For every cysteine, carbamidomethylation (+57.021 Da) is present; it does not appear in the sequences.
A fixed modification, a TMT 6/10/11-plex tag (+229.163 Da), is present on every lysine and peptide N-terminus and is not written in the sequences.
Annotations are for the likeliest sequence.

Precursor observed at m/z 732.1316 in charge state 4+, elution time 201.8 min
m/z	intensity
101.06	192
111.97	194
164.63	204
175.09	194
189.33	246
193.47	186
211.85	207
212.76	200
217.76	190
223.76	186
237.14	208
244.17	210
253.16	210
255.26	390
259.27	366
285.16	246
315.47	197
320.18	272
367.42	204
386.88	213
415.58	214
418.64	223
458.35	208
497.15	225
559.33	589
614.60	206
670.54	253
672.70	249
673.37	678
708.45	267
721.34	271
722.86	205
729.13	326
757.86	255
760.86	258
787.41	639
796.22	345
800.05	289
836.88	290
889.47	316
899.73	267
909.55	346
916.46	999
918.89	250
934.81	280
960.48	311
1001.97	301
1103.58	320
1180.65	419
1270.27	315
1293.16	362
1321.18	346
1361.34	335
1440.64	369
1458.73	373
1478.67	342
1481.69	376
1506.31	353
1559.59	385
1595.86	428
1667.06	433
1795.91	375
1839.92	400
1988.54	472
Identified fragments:
559.33 → b3
673.37 → b4
787.41 → b5
916.46 → b6
1180.65 → y7
Potential peptides: {"SELNNEVNAMATEIENLKEYR": "probable, 90%"}
Chemical formula: C119[13C]8H207N31[15N]2O43S; Theoretical neutral mass: 2924.4955 Da; Mass error: +0.6 ppm; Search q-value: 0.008; Organism: Mytilus galloprovincialis; Observed mass: 2924.497 Da; Order not fixed by the main ion series: S1-L3, V7-I14, E15-R21

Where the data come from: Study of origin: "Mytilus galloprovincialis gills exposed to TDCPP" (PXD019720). Sampled organism(s): Mytilus galloprovincialis. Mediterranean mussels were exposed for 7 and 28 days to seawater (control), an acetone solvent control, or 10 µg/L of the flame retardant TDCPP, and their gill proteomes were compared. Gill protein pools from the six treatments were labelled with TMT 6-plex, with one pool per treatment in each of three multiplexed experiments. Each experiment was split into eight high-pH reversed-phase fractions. Recorded for this sample: run type: fraction series; material: gills; mixed conditions: control, solvent control (acetone) and TDCPP 10 µg/L at 7 and 28 days; extract: high pH reversed-phase peptide fraction; fraction: fraction 5. The proteins were cleaved with trypsin. The measurements were made on LTQ Orbitrap Elite.